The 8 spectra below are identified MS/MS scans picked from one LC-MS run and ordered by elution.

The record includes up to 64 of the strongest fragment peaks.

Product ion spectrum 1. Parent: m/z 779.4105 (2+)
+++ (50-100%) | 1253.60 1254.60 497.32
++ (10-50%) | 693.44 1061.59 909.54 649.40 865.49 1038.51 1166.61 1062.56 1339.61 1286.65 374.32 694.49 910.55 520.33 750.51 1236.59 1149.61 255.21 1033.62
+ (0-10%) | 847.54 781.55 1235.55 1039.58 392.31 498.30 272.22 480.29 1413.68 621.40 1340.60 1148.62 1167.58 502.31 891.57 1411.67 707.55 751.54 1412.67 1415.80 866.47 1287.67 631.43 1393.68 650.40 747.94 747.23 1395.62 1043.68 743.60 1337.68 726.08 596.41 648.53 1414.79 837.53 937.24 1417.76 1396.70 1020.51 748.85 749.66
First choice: [iTRAQ8plex]-SQEESPVPQPR
ID confidence: high
Neutral mass: 1556.806 Da
Marked peaks:
| m/z | ion |
|---|---|
| 272.22 | y2 |
| 497.32 | y4 |
| 596.41 | y5 |
| 693.44 | y6 |
| 909.54 | y8 |
| 1038.51 | y9 |
| 1166.61 | y10 |
| 392.31 | b1 |
| 520.33 | b2 |
| 649.40 | b3 |
| 865.49 | b5 |
| 1061.59 | b7 |
| 1286.65 | b9 |
| 255.21 | y2-NH3 |
| 480.29 | y4-NH3 |
| 891.57 | y8-H2O |
| 1020.51 | y9-H2O |
| 1148.62 | y10-H2O |
| 1149.61 | y10-NH3 |
| 502.31 | b2-H2O |
| 631.43 | b3-H2O |
| 847.54 | b5-H2O |
| 1043.68 | b7-H2O |
| 621.40 | a3 |
| 750.51 | a4 |
| 837.53 | a5 |
| 1033.62 | a7 |
| 498.30 | y4+i |
| 650.40 | b3+i |
| 694.49 | y6+i |
| 866.47 | b5+i |
| 910.55 | y8+i |
| 1039.58 | y9+i |
| 1062.56 | b7+i |
| 1167.58 | y10+i |
| 1287.67 | b9+i |

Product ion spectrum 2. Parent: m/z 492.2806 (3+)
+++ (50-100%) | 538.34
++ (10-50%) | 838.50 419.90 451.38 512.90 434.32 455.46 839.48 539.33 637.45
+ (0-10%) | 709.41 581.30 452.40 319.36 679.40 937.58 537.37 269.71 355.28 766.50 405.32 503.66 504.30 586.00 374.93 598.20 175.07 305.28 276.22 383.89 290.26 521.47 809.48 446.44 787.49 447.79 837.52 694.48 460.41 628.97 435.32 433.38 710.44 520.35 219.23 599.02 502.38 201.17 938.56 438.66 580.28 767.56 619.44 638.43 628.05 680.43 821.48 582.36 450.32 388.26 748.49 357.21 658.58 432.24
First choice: [iTRAQ8plex]-EFQEVSK[iTRAQ8plex]
ID confidence: high
Neutral mass: 1473.820 Da
Marked peaks:
| m/z | ion |
|---|---|
| 451.38 | y1 |
| 538.34 | y2 |
| 269.71 | y2²⁺ |
| 637.45 | y3 |
| 766.50 | y4 |
| 383.89 | y4²⁺ |
| 447.79 | y5²⁺ |
| 434.32 | b1 |
| 581.30 | b2 |
| 709.41 | b3 |
| 838.50 | b4 |
| 419.90 | b4²⁺ |
| 937.58 | b5 |
| 512.90 | b6²⁺ |
| 433.38 | y1-H2O |
| 520.35 | y2-H2O |
| 435.32 | b1+i |
| 452.40 | y1+i |
| 539.33 | y2+i |
| 582.36 | b2+i |
| 638.43 | y3+i |
| 710.44 | b3+i |
| 767.56 | y4+i |
| 839.48 | b4+i |
| 938.56 | b5+i |

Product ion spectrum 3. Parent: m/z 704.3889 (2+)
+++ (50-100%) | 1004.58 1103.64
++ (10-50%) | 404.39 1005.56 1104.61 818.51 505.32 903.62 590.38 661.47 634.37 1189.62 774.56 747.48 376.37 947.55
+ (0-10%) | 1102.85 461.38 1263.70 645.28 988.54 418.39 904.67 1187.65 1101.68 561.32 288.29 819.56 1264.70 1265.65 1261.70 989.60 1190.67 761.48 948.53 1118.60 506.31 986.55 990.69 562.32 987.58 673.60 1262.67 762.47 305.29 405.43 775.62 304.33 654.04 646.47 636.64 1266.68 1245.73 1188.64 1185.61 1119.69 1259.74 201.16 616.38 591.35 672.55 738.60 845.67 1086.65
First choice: [iTRAQ8plex]-VGEAIETTQR
ID confidence: high
Neutral mass: 1406.763 Da
Marked peaks:
| m/z | ion |
|---|---|
| 505.32 | y4 |
| 634.37 | y5 |
| 747.48 | y6 |
| 818.51 | y7 |
| 947.55 | y8 |
| 1004.58 | y9 |
| 461.38 | b2 |
| 590.38 | b3 |
| 661.47 | b4 |
| 774.56 | b5 |
| 903.62 | b6 |
| 616.38 | y5-H2O |
| 376.37 | a1 |
| 404.39 | b1 or y3 |
| 506.31 | y4+i |
| 591.35 | b3+i |
| 775.62 | b5+i |
| 819.56 | y7+i |
| 904.67 | b6+i |
| 948.53 | y8+i |
| 1005.56 | y9+i |

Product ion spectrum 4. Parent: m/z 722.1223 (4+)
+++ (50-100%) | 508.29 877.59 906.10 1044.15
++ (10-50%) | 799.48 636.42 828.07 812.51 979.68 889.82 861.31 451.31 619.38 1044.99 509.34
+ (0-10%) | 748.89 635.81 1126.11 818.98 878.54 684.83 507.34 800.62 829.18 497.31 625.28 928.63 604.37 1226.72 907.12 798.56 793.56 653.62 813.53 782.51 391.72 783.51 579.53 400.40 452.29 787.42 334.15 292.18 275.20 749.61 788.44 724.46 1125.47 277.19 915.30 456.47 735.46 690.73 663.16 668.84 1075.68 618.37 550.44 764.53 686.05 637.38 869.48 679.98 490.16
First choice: [iTRAQ8plex]-FGVQM[Oxidation]DRVDQSAVGFEYQGK[iTRAQ8plex]
ID confidence: high
Neutral mass: 2884.460 Da
Marked peaks:
| m/z | ion |
|---|---|
| 451.31 | y1 |
| 508.29 | y2 |
| 636.42 | y3 |
| 799.48 | y4 |
| 400.40 | y4²⁺ |
| 928.63 | y5 |
| 684.83 | b9²⁺ |
| 748.89 | b10²⁺ |
| 828.07 | b12²⁺ |
| 877.59 | b13²⁺ |
| 906.10 | b14²⁺ |
| 979.68 | b15²⁺ |
| 1044.15 | b16²⁺ |
| 1125.47 | b17²⁺ |
| 619.38 | y3-NH3 |
| 818.98 | b12-H2O²⁺ |
| 637.38 | y3+i |
| 800.62 | y4+i |

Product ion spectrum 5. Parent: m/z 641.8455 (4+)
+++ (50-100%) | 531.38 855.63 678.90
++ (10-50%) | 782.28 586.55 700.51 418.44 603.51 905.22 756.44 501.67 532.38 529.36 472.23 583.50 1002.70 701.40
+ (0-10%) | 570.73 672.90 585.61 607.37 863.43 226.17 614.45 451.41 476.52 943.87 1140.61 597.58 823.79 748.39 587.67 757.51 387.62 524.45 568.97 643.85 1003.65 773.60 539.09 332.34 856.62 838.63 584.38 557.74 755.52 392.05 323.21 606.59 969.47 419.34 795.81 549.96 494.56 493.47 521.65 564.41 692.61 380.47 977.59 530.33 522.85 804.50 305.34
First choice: [iTRAQ8plex]-LLPQVM[Oxidation]YLDGYDRDNK[iTRAQ8plex]
ID confidence: high
Neutral mass: 2563.353 Da
Marked peaks:
| m/z | ion |
|---|---|
| 451.41 | y1 |
| 586.55 | y7²⁺ |
| 643.85 | y8²⁺ |
| 700.51 | y9²⁺ |
| 782.28 | y10²⁺ |
| 570.73 | y11³⁺ |
| 905.22 | y12²⁺ |
| 678.90 | y14³⁺ |
| 418.44 | b1 |
| 531.38 | b2 |
| 756.44 | b4 |
| 1002.70 | b6 |
| 583.50 | b7²⁺ |
| 672.90 | y14-H2O³⁺ |
| 838.63 | b5-NH3 |
| 855.63 | b5 or y11²⁺ |
| 419.34 | b1+i |
| 532.38 | b2+i |
| 757.51 | b4+i |
| 1003.65 | b6+i |

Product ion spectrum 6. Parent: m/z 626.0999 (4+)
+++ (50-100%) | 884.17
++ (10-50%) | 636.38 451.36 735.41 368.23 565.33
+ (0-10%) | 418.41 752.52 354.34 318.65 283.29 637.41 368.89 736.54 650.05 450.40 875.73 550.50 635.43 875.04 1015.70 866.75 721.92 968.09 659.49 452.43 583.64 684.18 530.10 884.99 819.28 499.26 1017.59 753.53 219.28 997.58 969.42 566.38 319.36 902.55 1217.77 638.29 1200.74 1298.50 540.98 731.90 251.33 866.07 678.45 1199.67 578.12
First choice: [iTRAQ8plex]-LM[Oxidation]AVPNLSM[Oxidation]LETIDSVK[iTRAQ8plex]
ID confidence: high
Neutral mass: 2500.370 Da
Marked peaks:
| m/z | ion |
|---|---|
| 451.36 | y1 |
| 550.50 | y2 |
| 752.52 | y4 |
| 721.92 | y10²⁺ |
| 884.17 | y13²⁺ |
| 418.41 | b1 |
| 565.33 | b2 |
| 283.29 | b2²⁺ |
| 636.38 | b3 |
| 368.23 | b4²⁺ |
| 875.04 | y13-H2O²⁺ |
| 735.41 | b4 or y4-NH3 |
| 452.43 | y1+i |
| 566.38 | b2+i |
| 753.53 | y4+i |

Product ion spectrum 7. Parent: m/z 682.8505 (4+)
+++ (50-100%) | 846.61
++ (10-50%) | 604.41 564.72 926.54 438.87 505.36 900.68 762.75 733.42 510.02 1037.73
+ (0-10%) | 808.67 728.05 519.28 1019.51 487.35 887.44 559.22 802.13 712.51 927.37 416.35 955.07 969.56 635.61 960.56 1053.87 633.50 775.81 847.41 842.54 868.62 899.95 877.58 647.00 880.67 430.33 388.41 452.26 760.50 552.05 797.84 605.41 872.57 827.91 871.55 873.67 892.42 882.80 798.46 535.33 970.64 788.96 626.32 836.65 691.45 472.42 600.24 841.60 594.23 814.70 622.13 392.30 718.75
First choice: [iTRAQ8plex]-SLVESGC[Carbamidomethyl]PASIVNELIENAHER
ID confidence: high
Neutral mass: 2727.373 Da
Marked peaks:
| m/z | ion |
|---|---|
| 626.32 | y5 |
| 762.75 | y13²⁺ |
| 846.61 | y15²⁺ |
| 564.72 | y15³⁺ |
| 926.54 | y16²⁺ |
| 955.07 | y17²⁺ |
| 392.30 | b1 |
| 505.36 | b2 |
| 604.41 | b3 |
| 733.42 | b4 |
| 877.58 | b6 |
| 1037.73 | b7 |
| 519.28 | b7²⁺ |
| 487.35 | b2-H2O |
| 1019.51 | b7-H2O |
| 605.41 | b3+i |

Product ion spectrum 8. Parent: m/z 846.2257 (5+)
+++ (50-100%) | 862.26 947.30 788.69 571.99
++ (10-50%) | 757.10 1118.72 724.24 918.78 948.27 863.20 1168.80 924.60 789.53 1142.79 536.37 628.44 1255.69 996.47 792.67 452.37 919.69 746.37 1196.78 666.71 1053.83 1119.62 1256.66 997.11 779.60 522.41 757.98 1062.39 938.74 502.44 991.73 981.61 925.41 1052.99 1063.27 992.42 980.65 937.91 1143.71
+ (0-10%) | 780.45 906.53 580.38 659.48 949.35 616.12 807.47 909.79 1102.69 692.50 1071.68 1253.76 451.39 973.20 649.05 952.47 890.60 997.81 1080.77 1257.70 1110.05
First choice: [iTRAQ8plex]-FQSSAVM[Oxidation]ALQEAC[Carbamidomethyl]ESYLVGLFEDTNLC[Carbamidomethyl]AIHAK[iTRAQ8plex]
ID confidence: high
Neutral mass: 4226.092 Da
Marked peaks:
| m/z | ion |
|---|---|
| 451.39 | y1 |
| 522.41 | y2 |
| 659.48 | y3 |
| 502.44 | y6²⁺ |
| 616.12 | y8²⁺ |
| 724.24 | y10²⁺ |
| 788.69 | y11²⁺ |
| 862.26 | y12²⁺ |
| 918.78 | y13²⁺ |
| 947.30 | y14²⁺ |
| 452.37 | b1 |
| 580.38 | b2 |
| 924.60 | b6 |
| 1071.68 | b7 |
| 1142.79 | b8 |
| 571.99 | b8²⁺ |
| 1255.69 | b9 |
| 1062.39 | b16²⁺ |
| 1118.72 | b17²⁺ |
| 1196.78 | b19²⁺ |
| 807.47 | b5-H2O |
| 906.53 | b6-H2O |
| 757.10 | y17³⁺ or b11²⁺ |
| 925.41 | b6+i |
| 1143.71 | b8+i |
| 1256.66 | b9+i |

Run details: Taxon: Rattus rattus. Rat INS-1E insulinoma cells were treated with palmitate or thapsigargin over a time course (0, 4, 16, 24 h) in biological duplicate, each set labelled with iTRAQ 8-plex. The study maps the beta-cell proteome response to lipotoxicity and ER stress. Recorded for this sample: material: INS-1E insulinoma cells; strain: INS-1E. Proteolytic enzyme: trypsin. Spectra from LTQ Orbitrap Velos, fragmentation method CID. Low-resolution MS/MS; allow 0.5 m/z on fragment masses.